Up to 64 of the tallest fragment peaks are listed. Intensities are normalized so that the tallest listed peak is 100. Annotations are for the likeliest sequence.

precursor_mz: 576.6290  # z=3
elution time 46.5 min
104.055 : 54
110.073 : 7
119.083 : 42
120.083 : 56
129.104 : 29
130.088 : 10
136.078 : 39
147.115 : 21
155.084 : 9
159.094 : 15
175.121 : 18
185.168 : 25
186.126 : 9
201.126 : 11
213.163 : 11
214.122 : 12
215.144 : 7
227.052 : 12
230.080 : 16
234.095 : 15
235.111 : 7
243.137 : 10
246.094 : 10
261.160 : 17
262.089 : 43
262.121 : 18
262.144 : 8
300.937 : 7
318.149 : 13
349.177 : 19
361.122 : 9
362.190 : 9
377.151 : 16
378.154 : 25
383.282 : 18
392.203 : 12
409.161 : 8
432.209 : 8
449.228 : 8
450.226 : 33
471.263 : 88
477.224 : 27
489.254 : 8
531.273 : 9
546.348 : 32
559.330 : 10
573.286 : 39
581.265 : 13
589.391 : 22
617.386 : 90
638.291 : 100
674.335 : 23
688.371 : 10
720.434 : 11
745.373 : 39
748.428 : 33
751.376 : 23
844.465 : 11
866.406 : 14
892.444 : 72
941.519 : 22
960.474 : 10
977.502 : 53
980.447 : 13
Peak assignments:
147.115,y1
262.144,y2
349.177,y3
450.226,y4
581.265,y5
638.291,y6
751.376,y7
866.406,y8
980.447,y9
383.282,b3
546.348,b4
617.386,b5
748.428,b6
977.502,b8
489.254,b8(2+)
129.104,y1-H2O
130.088,y1-NH3
844.465,b7-H2O
960.474,b8-NH3
589.391,a5
720.434,a6
230.080,int. ND
235.111,int. YA
246.094,int. MN
361.122,int. MND
104.055,immonium M
136.078,immonium Y
Likeliest peptide: RILYAMNDLGMTSDK, probability 0.99
Modifications: none; Molecular formula: C73H122N20O24S2; Calculated mass: 1726.8382 Da; Error: +15.6 ppm; Cleavages seen: 12 of 14; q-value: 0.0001; Order not shown by the fragments: R1-L3

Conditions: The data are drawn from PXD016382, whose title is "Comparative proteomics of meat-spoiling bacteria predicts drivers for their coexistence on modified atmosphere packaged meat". The sample: material: bacterial cells; medium: meat simulation medium; time: exponential growth phase. Enzyme used for proteolysis: trypsin. Spectra were acquired by HCD fragmentation; the instrument was Q Exactive HF-X.